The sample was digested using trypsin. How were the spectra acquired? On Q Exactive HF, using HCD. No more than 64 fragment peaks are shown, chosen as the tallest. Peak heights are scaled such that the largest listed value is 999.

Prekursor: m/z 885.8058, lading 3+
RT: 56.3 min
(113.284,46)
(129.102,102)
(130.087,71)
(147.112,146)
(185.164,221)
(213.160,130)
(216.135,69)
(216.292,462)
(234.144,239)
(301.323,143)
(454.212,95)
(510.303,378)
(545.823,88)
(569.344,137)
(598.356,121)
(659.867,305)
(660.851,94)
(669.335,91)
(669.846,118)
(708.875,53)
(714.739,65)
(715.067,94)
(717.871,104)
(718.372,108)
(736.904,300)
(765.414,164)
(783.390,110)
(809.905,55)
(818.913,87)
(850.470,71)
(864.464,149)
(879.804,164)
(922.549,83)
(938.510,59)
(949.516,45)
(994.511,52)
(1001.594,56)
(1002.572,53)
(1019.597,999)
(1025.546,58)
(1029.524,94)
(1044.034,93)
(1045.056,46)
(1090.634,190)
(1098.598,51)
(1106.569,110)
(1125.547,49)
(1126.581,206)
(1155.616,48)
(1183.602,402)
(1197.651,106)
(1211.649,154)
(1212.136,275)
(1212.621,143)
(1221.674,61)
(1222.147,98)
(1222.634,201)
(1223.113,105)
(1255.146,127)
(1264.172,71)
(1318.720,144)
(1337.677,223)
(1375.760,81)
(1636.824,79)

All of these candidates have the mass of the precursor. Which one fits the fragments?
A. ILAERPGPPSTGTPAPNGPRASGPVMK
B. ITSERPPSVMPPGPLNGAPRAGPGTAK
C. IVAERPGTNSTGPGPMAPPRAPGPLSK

IVAERPGTNSTGPGPMAPPRAPGPLSK, listed as C. b and y ion matches: 2 for A, 2 for B and 32 for C.

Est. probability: 99%
Peak assignments: 129.102 is y1-H2O+, 130.087 is y1-NH3+, 147.112 is y1+, 185.164 is a2+, 213.160 is b2+, 216.135 is y2-H2O+, 234.144 is y2+, 454.212 is int PGPMA, 510.303 is y10++, 545.823 is y11++, 569.344 is b5+, 598.356 is y6+, 659.867 is y13++, 669.335 is b14++, 708.875 is b15-H2O++, 717.871 is b15++, 718.372 is b15++ 13C, 736.904 is y15++, 765.414 is y16++, 783.390 is b16++, 809.905 is b17-H2O++, 818.913 is b17++, 879.804 is parent-H2O+++, 922.549 is y9+, 938.510 is b9+, 1001.594 is y10-H2O+, 1002.572 is y10-NH3+, 1019.597 is y10+, 1025.546 is b10+, 1029.524 is b21++, 1044.034 is y22++, 1090.634 is y11+, 1106.569 is b23++, 1126.581 is b11+, 1155.616 is a12+, 1183.602 is b12+, 1211.649 is b25++, 1221.674 is y12+, 1222.147 is y25++, 1255.146 is b26++, 1318.720 is y13+, 1337.677 is b14+, 1375.760 is y14+, 1636.824 is b17+